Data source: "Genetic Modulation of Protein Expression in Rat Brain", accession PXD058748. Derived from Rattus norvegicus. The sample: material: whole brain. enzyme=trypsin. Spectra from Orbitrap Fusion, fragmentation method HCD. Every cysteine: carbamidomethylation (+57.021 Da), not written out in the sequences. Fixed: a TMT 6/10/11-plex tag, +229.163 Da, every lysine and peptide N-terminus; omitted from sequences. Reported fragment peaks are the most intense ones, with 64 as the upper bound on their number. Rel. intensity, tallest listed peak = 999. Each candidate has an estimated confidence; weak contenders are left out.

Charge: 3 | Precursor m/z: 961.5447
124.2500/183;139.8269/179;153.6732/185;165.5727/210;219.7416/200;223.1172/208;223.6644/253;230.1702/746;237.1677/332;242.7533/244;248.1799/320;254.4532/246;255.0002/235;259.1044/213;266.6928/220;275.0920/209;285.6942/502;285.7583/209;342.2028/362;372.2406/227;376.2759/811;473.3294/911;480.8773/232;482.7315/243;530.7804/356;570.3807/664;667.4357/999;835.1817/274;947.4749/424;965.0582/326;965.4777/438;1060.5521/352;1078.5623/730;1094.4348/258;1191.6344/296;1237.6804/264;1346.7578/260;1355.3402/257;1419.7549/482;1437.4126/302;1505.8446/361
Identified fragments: y1 (376.2759), y2 (473.3294), y2++ (237.1677), y3 (570.3807), y3++ (285.6942), y4 (667.4357), b7 (965.4777), b8 (1078.5623), b11 (1419.7549), b7-H2O (947.4749), b8-H2O (1060.5521), internal-LLD (342.2028), intact tag (230.1702)
Candidate sequences:
  FLDSEGSLLLDLLQLAEEPPPK - 0.90
Mods: only the fixed ones | Theoretical neutral mass: 2881.6094 Da | Error: +1.0 ppm | Share of listed intensity explained: 53% | Protein: Nicotinate phosphoribosyltransferase (Naprt, G3V709) | Precursor neutral mass: 2881.612 Da | Order not fixed by the main ion series: F1-S7, L9-D11, L12-E18